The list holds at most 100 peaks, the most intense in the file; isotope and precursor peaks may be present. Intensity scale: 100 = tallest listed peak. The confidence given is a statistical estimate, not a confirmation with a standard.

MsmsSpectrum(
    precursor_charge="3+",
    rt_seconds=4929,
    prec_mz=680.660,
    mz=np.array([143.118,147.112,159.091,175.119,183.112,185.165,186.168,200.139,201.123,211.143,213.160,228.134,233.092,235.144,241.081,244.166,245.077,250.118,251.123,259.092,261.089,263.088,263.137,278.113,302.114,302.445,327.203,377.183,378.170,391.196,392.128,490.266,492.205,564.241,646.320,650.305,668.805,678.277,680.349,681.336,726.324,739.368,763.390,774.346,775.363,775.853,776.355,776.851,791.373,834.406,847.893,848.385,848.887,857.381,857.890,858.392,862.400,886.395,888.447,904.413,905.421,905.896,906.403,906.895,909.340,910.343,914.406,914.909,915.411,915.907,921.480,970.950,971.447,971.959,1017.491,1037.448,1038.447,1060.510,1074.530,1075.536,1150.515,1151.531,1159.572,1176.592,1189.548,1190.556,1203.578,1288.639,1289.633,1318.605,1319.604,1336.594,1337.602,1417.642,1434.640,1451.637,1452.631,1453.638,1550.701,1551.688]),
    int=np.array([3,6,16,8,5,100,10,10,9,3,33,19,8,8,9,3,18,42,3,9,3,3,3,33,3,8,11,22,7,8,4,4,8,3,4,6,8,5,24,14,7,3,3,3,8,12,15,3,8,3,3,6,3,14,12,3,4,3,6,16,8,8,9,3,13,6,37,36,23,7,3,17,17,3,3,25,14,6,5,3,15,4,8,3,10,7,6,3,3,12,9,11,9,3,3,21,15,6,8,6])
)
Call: VLNYVDWIKKEMEEED
Probability correct: 0.99
Share of listed intensity explained: 75%
Bond coverage: 11 of 15
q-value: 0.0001
Taxon: Homo sapiens
Neutral mass: 2038.958 Da
Peak annotations: immonium W = 159.091; a(2) = 185.165; a(2) M+1 = 186.168; internal LN-CO = 200.139; b(2) = 213.160; internal LN = 228.134; internal YV-CO = 235.144; internal EE-H2O = 241.081; y(2)-H2O = 245.077; internal NY-CO = 250.118; internal NY-CO M+1 = 251.123; internal EE = 259.092; internal EM = 261.089; y(2) = 263.088; internal YV = 263.137; internal NY = 278.113; internal DW = 302.114; b(3) = 327.203; internal NYV = 377.183; internal LNY = 391.196; y(3) = 392.128; b(4) = 490.266; internal NYVD = 492.205; internal YVDW = 564.241; y(10)++ = 668.805; y(11)++ = 726.324; y(12)++ = 775.853; y(12)++ M+1 = 776.355; y(12)++ M+2 = 776.851; y(13)-H2O++ = 848.385; y(13)-H2O++ M+1 = 848.887; y(13)++ = 857.381; y(13)++ M+1 = 857.890; y(13)++ M+2 = 858.392; y(14)-NH3++ = 905.896; y(14)-NH3++ M+1 = 906.403; y(7) = 909.340; y(7) M+1 = 910.343; y(14)++ = 914.406; y(14)++ M+1 = 914.909; y(14)++ M+2 = 915.411; y(14)++ M+3 = 915.907; y(15)++ = 970.950; y(15)++ M+1 = 971.447; y(8) = 1037.448; y(8) M+1 = 1038.447; y(9) = 1150.515; y(10)-H2O = 1318.605; y(10)-H2O M+1 = 1319.604; y(10) = 1336.594; y(10) M+1 = 1337.602; y(11) = 1451.637; y(11) M+1 = 1452.631; y(11) M+2 = 1453.638; y(12) = 1550.701

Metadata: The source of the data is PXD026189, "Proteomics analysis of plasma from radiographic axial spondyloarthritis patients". Biological source: Homo sapiens. The sample: material: depleted plasma; treatment: adalimumab; clinical group: axial spondyloarthritis, non-responder. Cleavage enzyme: trypsin. Instrument of acquisition: Q Exactive HF.